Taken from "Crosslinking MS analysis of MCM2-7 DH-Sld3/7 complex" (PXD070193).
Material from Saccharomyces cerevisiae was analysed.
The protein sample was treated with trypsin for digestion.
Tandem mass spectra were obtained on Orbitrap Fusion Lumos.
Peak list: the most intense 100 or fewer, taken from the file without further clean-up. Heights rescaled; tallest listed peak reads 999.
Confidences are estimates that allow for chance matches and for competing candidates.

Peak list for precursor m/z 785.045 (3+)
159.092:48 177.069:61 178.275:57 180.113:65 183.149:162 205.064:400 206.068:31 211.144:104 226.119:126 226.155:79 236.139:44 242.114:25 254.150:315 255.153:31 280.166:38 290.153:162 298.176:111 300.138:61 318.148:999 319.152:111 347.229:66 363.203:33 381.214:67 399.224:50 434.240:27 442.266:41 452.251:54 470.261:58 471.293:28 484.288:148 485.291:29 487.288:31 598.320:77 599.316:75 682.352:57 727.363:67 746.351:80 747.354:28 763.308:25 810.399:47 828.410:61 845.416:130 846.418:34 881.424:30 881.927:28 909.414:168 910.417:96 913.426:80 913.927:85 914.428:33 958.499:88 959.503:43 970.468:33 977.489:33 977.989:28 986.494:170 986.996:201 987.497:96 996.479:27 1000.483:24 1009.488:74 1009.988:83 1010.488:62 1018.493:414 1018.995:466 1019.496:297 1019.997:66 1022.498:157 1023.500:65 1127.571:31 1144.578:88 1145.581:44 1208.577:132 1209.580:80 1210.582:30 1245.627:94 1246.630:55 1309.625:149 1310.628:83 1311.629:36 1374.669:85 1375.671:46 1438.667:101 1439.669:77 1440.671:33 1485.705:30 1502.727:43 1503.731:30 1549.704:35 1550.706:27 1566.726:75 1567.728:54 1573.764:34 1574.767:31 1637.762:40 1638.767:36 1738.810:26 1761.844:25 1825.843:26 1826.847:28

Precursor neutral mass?
The calculation (m/z − 1.00728) × 3 returns 2352.113 Da.

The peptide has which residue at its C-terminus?
Lysine, K.

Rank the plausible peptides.
  M[+15.9949]GIPLSTAQETWLYM[+15.9949]DHSIK (0.99)

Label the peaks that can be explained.
b3 (318.148), y17^2+i (1018.995), y17^2 (1018.493), b2 (205.064), b3-CH4SO (254.150), y17^2+2i (1019.496), y17-CH4SO^2+i (986.996), y17-CH4SO^2 (986.494), y7 (909.414), a3 (290.153), internal IP-CO (183.149), y8 (1022.498), y10 (1309.625), y4 (484.288), y9 (1208.577), y7-CH4SO (845.416), b3+i (319.152), internal PLS (298.176), internal IP (211.144), y11 (1438.667), y17-CH4SO^2+2i (987.497), y7+i (910.417), y10-CH4SO (1245.627), y9-CH4SO (1144.578), y8-CH4SO (958.499), y11-CH4SO (1374.669), y15^2+i (913.927), y10+i (1310.628), y17-H2O^2+i (1009.988), y6 (746.351), y9+i (1209.580), y15^2 (913.426), internal PLSTAQ (598.320), y11+i (1439.669), y12 (1566.726), y5 (599.316), y17-H2O^2 (1009.488), y3 (347.229), y17^2+3i (1019.997), y8+i (1023.500), y17-H2O^2+2i (1010.488), a2 (177.069), b3-H2O (300.138), internal PLSTA (470.261), y6-CH4SO (682.352), y10-CH4SO+i (1246.630), y12+i (1567.728), internal PLST (399.224), W immonium (159.092), y11-CH4SO+i (1375.671), y9-CH4SO+i (1145.581), y12-CH4SO (1502.727), y8-CH4SO+i (959.503), y13 (1637.762), internal PLS-H2O (280.166), y10+2i (1311.629), y13+i (1638.767), y12-NH3 (1549.704), y7-CH4SO+i (846.418), y13-CH4SO (1573.764), y15^2+2i (914.428), y11+2i (1440.671), b3-CH4SO+i (255.153), y13-CH4SO+i (1574.767), b2+i (206.068), y12-CH4SO+i (1503.731), y15-CH4SO^2 (881.424), y9+2i (1210.582), y4+i (485.291), y15+i (1826.847), y15-CH4SO^2+i (881.927), y6+i (747.354), y12-NH3+i (1550.706), y14 (1738.810), y15 (1825.843), y15-CH4SO (1761.844)

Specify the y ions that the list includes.
y3, y4, y5, y6, y7, y8, y9, y10, y11, y12, y13, y14, y15 and y17.